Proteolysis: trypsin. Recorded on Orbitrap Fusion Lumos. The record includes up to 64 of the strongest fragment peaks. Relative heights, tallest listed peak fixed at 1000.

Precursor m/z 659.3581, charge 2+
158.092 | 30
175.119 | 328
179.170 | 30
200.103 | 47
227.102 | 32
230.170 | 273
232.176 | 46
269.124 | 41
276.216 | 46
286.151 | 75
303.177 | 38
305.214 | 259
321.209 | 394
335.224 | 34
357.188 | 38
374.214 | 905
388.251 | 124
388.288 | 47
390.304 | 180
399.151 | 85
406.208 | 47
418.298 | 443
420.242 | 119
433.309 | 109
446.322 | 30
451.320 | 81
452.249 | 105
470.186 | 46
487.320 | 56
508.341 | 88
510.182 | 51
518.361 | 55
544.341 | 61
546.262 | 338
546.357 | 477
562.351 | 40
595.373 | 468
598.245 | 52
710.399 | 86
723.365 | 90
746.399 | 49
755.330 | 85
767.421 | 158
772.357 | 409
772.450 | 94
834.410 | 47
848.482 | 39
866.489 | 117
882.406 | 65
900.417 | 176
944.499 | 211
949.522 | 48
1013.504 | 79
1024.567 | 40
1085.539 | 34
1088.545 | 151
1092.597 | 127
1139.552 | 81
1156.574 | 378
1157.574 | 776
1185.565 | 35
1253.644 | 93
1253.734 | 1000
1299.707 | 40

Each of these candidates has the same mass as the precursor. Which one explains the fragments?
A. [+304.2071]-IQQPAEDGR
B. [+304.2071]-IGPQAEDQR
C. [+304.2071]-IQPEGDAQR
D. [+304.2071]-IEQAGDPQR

Candidate C.

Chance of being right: 99%
Explained peaks: y1 at 175.119; y2 at 303.177; y3 at 374.214; y5 at 546.262; y7 at 772.357; y8 at 900.417; b1 at 418.298; b2 at 546.357; b4 at 772.450; b6 at 944.499; y1-NH3 at 158.092; y2-NH3 at 286.151; y3-NH3 at 357.188; y7-NH3 at 755.330; y8-H2O at 882.406; a1 at 390.304; a2 at 518.361; internal PEGD at 399.151; internal PEGDA at 470.186; internal PEGDAQ at 598.245; whole tag at 305.214